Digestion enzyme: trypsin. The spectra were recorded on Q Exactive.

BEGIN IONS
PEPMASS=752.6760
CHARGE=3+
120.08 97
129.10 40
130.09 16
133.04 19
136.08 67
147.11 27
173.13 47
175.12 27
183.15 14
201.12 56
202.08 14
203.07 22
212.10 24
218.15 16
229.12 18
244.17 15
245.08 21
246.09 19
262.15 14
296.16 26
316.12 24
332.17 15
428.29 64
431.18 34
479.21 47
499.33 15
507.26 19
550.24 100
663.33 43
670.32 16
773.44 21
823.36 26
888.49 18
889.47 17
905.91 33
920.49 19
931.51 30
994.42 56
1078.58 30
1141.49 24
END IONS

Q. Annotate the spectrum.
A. y1 +R at 175.12, y2 +S at 262.15, y4 +GC[+57.0215] at 479.21, y5 +A at 550.24, y6 +I at 663.33, y7 +C[+57.0215] at 823.36, y9 +GN at 994.42, y10 +F at 1141.49, y16 2+ at 905.91, b2 +SL at 201.12, b3 +M at 332.17, a2 at 173.13, internal NP at 212.10, internal MN at 246.09, internal PPT at 296.16, internal PPTPNY at 670.32, immonium F at 120.08, immonium C(cam) at 133.04, immonium Y at 136.08

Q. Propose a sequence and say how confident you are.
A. SLMNPPTPNYFGNC[+57.0215]IAGC[+57.0215]SR
How sure: 99%

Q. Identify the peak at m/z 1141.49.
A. The m/z 1141.49 peak is y10, meaning the last 10 residues (FGNCIAGCSR), charge 1+.

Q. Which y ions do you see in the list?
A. y1, y2, y4, y5, y6, y7, y9, y10 and y16.

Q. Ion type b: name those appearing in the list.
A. b2 and b3.

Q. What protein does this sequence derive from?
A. Uncharacterized protein (At5g39080, A0A654G6D8), residues 322 to 341; it is shared, with other genes numbering 1.